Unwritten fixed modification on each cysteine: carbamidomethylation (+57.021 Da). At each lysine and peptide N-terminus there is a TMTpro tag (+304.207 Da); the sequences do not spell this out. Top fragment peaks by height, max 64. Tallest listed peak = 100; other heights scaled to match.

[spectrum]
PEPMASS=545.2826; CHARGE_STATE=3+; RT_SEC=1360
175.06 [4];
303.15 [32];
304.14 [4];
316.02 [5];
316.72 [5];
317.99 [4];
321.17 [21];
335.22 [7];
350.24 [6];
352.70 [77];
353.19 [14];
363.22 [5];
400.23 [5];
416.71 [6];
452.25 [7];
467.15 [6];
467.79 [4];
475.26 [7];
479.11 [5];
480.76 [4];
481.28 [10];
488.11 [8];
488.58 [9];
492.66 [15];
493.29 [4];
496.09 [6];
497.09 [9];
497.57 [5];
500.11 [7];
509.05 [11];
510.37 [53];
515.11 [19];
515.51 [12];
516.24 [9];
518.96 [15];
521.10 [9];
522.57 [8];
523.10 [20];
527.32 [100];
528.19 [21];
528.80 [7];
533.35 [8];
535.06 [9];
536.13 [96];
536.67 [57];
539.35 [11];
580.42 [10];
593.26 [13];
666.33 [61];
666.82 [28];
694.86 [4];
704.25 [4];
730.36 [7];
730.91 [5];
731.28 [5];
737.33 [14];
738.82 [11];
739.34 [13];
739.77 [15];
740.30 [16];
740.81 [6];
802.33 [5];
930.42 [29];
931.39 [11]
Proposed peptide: RGADQAGAQGDGAR, 99%
Mods: only the fixed ones
Molecular formula: C58[13C]7H109N23[15N]2O24
Precursor error: +0.4 ppm
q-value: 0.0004
From protein: Uncharacterized protein (KY5_5994, A0A291QHD9)
Protein positions: 15-28
Taxon: Streptomyces formicae
Observed mass: 1632.826 Da
Assignments:
y1	175.06
y3	303.15
y5	475.26
y9	802.33
y10	930.42
y11(2+)	523.10
b4	704.25
b4(2+)	352.70
b5(2+)	416.71
b6(2+)	452.25
b7(2+)	480.76
b9(2+)	580.42
b11(2+)	666.33
b12(2+)	694.86
b13(2+)	730.36
y4-18	400.23
precursor-18(3+)	539.35
y10 M+1	931.39

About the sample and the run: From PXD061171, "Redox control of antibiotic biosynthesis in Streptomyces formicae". Species: Streptomyces formicae. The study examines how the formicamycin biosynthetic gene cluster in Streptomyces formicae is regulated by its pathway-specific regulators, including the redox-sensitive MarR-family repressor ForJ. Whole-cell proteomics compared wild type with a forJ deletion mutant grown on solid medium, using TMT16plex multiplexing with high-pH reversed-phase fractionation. Recorded for this sample: material: whole-cell biomass; medium: SFM agar; time: 5 days growth. Proteolysis was carried out with trypsin. Spectra from Orbitrap Eclipse, fragmentation method CID. Fragments were measured at unit resolution, so match them within 0.5 m/z.